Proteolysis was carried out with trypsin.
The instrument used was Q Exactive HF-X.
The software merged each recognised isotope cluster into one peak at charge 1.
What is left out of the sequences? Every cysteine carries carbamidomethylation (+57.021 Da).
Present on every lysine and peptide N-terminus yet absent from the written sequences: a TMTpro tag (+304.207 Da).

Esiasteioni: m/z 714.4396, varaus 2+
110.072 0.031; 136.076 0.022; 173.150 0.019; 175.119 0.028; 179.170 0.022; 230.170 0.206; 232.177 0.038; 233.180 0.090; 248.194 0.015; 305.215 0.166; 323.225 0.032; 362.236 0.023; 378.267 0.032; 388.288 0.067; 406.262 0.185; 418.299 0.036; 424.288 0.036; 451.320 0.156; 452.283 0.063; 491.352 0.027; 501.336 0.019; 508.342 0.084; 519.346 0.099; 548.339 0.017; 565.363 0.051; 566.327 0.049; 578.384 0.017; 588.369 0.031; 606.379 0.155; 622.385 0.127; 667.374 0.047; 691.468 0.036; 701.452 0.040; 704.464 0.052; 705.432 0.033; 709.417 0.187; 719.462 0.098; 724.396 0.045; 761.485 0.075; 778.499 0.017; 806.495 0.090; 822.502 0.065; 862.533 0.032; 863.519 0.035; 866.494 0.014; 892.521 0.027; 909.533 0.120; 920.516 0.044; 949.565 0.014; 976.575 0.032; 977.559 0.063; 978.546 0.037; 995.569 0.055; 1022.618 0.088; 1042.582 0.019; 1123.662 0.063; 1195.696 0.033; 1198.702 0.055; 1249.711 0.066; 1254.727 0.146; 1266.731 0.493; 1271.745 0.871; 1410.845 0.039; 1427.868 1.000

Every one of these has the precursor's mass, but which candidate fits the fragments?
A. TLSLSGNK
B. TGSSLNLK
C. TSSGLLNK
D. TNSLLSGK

A, i.e. TLSLSGNK. Matched b and y ions stand at 14 for A, 4 for B, 6 for C and 6 for D.

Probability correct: 0.99
Peaks accounted for: 305.22 (cleaved tag), 378.27 (a1), 406.26 (b1), 451.32 (y1), 491.35 (a2), 501.34 (b2-H2O), 519.35 (b2), 548.34 (y2-NH3), 565.36 (y2), 578.38 (a3), 588.37 (b3-H2O), 606.38 (b3), 622.39 (y3), 691.47 (a4), 701.45 (b4-H2O), 705.43 (precursor-H2O++), 709.42 (y4), 719.46 (b4), 778.50 (a5), 806.50 (b5), 822.50 (y5), 863.52 (b6), 909.53 (y6), 949.57 (a7), 977.56 (b7), 1022.62 (y7), 1427.87 (precursor)